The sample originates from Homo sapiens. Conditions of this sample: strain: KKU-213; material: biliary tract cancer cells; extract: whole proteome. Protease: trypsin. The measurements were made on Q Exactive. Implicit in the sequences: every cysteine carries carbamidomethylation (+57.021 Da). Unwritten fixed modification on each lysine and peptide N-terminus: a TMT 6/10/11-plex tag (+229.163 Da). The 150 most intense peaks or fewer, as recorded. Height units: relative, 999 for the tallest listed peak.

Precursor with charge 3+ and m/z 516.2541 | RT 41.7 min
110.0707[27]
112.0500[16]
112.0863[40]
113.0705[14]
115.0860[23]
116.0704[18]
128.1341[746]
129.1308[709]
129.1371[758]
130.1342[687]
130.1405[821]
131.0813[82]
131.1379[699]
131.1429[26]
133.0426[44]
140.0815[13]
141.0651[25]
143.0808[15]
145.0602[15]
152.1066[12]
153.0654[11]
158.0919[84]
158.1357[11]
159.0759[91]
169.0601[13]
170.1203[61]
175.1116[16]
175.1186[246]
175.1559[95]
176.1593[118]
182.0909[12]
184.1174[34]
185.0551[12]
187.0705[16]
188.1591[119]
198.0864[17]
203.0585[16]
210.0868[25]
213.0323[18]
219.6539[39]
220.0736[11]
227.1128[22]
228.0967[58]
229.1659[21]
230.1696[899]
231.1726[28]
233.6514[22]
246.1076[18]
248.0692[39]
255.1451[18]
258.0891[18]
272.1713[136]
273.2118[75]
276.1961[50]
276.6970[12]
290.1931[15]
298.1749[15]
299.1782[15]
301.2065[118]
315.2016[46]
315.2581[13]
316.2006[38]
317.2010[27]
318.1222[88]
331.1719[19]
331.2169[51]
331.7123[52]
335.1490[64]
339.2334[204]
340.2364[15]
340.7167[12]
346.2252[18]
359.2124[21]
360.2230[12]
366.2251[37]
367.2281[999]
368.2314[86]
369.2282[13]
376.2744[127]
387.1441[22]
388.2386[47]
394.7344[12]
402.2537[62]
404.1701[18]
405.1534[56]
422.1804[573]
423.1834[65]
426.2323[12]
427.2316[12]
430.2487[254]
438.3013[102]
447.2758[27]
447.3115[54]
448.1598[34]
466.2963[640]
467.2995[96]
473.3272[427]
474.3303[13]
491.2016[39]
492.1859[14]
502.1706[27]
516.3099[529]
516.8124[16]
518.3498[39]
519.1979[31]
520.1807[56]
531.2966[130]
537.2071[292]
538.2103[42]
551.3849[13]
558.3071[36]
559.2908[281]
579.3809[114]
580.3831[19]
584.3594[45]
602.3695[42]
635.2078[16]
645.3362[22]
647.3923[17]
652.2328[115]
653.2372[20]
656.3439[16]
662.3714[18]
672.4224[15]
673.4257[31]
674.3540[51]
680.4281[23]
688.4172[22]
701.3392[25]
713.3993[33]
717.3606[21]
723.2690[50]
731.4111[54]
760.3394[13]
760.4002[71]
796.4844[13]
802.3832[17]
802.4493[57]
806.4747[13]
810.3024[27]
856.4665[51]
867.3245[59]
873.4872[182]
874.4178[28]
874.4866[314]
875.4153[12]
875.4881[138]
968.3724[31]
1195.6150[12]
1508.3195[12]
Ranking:
1. HVLTGSADN(+0.98)SCR | 99%
Modifications: deamidation on N9; Formula: C59[13C]4H104N19[15N]O23S; Intensity explained: 67%; Bonds covered: 11 of 11; Measured neutral mass: 1545.740 Da; Residues whose order the peaks leave open: none
Interpreted peaks:
  110.07 immonium H
  112.09 immonium R-NH3
  128.13 reporter ion
  129.13 reporter ion
  129.14 reporter ion
  130.13 reporter ion
  130.14 reporter ion
  131.08 internal-TG-CO
  131.14 reporter ion
  131.14 reporter ion
  133.04 immonium C(cam)
  141.07 internal-TG-H2O
  145.06 internal-GS
  158.09 y1-NH3
  159.08 internal-TG
  175.12 y1
  184.12 b1(2+)
  187.07 internal-AD
  220.07 internal-SC-CO
  228.10 internal-TGS-H2O
  230.17 tag ion
  231.17 tag ion 13C
  233.65 b2(2+)
  246.11 internal-TGS
  248.07 internal-SC
  290.19 b3(2+)
  318.12 y2-NH3
  331.71 b4-H2O(2+)
  335.15 y2
  339.23 a1
  340.24 a1 13C
  340.72 b4(2+)
  360.22 b5-H2O(2+)
  367.23 b1
  368.23 b1 13C
  369.23 b5(2+)
  404.17 y3-H2O
  405.15 y3-NH3
  422.18 y3
  423.18 y3 13C
  438.30 a2
  466.30 b2
  467.30 b2 13C
  519.20 y4-H2O
  520.18 y4-NH3
  537.21 y4
  538.21 y4 13C
  551.38 a3
  579.38 b3
  580.38 b3 13C
  635.21 y5-NH3
  652.23 y5
  653.24 y5 13C
  680.43 b4
  723.27 y6
  806.47 b6-H2O
  810.30 y7
  867.32 y8
  968.37 y9